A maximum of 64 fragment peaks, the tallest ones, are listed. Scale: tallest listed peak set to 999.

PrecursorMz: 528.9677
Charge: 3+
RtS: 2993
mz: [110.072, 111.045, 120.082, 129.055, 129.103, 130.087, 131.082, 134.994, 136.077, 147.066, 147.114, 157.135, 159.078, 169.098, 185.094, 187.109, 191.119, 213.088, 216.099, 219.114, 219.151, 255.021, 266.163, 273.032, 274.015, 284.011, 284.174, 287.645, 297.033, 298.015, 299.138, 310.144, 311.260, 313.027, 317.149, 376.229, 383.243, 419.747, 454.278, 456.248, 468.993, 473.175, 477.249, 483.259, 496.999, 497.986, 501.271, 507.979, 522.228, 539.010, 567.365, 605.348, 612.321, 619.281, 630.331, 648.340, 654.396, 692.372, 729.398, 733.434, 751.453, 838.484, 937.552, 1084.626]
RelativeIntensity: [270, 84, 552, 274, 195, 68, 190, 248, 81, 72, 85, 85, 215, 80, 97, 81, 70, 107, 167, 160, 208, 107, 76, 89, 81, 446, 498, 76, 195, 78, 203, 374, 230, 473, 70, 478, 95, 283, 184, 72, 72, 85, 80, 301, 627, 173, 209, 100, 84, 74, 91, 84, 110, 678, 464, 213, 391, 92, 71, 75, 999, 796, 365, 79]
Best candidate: TGGTLAFVSPSLAVHK
Conf.: firm
Elemental formula: C72H117N19O21; Calculated mass: 1583.8671 Da; Cleavages seen: 13 of 15; Source protein: Transcriptional repressor p66-alpha (GATAD2A, Q86YP4); Protein positions: 590-605; Species: Homo sapiens; Neutral mass: 1583.881 Da
Identified fragments: 110.072 H immonium | 120.082 F immonium | 129.103 y1-H2O | 130.087 y1-NH3 | 131.082 a2 | 147.114 y1 | 159.078 b2 | 169.098 internal VS-H2O | 185.094 internal SP | 187.109 internal VS | 191.119 internal AF-CO | 216.099 b3 | 219.114 internal AF | 266.163 y2-H2O | 284.174 y2 | 299.138 b4-H2O | 317.149 b4 | 376.229 y7^2+ | 383.243 y3 | 419.747 y8^2+ | 454.278 y4 | 483.259 b6-H2O | 501.271 b6 | 567.365 y5 | 605.348 internal PSLAVH | 630.331 b7-H2O | 648.340 b7 | 654.396 y6 | 729.398 b8-H2O | 733.434 y7-H2O | 751.453 y7 | 838.484 y8 | 937.552 y9 | 1084.626 y10

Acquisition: Organism of origin: Homo sapiens. Fragmentation technique: HCD.